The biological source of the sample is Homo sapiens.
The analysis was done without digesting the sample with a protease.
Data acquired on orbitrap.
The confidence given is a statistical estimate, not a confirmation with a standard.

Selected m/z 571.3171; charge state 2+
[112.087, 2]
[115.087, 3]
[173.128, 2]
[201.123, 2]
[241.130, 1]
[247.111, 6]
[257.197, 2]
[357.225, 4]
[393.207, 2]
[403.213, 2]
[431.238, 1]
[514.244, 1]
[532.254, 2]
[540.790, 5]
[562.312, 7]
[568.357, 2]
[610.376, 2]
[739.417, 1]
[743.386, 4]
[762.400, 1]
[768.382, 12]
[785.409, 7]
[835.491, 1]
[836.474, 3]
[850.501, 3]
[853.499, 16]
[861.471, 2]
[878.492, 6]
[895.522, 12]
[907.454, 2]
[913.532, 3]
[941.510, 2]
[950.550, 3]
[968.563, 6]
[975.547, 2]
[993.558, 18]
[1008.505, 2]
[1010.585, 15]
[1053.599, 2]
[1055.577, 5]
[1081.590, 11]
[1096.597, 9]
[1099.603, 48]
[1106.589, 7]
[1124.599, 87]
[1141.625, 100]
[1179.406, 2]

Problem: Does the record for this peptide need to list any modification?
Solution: None.

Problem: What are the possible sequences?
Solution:
1. VTRPRERPM [high, 99%]

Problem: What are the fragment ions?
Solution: {"immonium R-NH3": 112.087, "a_2": 173.128, "b_2": 201.123, "y_2": 247.111, "b_3": 357.225, "y_6++": 393.207, "y_3": 403.213, "y_4-H2O": 514.244, "y_4": 532.254, "parent-H2O++": 562.312, "b_5": 610.376, "b_6": 739.417, "y_6-NH3": 768.382, "y_6": 785.409, "b_7-NH3": 878.492, "b_7": 895.522, "y_7": 941.510, "b_8-NH3": 975.547, "parent": 1141.625}

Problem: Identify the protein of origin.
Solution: NADH dehydrogenase [ubiquinone] 1 beta subcomplex subunit 9 (NDUFB9, Q9Y6M9), residues 171 to 179.

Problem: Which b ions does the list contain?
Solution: b2, b3, b5, b6 and b7.

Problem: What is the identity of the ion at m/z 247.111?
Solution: The ion observed at m/z 247.111 is y_2. It represents the last 2 residues (PM), charge 1+.

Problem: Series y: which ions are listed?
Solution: y2, y3, y4, y6 and y7.